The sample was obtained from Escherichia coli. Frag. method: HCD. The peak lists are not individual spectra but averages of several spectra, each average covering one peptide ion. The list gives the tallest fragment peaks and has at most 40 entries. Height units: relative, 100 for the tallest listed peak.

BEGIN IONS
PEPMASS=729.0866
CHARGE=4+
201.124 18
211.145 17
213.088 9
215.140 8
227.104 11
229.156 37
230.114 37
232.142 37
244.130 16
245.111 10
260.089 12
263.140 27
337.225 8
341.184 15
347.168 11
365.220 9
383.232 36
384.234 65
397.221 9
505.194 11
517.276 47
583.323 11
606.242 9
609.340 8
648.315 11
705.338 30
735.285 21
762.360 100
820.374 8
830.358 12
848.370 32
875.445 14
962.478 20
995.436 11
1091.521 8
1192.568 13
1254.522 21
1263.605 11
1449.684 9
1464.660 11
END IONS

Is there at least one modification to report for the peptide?
No, none to report.

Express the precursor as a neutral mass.
2912.317 Da, from (m/z − 1.00728) × 4.

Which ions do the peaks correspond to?
232.142: y2 +GR | 347.168: y3 +D | 517.276: y5 +GL | 648.315: y6 +M | 705.338: y7 +G | 762.360: y8 +G | 875.445: y9 +I | 962.478: y10 +S | 1091.521: y11 +E | 1192.568: y12 +T | 1263.605: y13 +A | 1449.684: y14 +W | 606.242: b5 | 735.285: b6 +E | 848.370: b7 +L | 995.436: b8 +F | 1254.522: b11 +SGD | 1464.660: b13 +PI | 830.358: b7-H2O | 820.374: a7 | 201.124: internal SI | 211.145: internal PI | 213.088: internal DP | 227.104: internal PE | 260.089: internal SGD | 397.221: internal PIW | 505.194: internal PEYD

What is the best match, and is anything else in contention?
TPEYDELFSGDPIWATESIGGMGLDGR
Match confidence: 99%

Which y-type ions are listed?
y2, y3, y5, y6, y7, y8, y9, y10, y11, y12, y13 and y14.

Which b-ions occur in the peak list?
b5, b6, b7, b8, b11 and b13.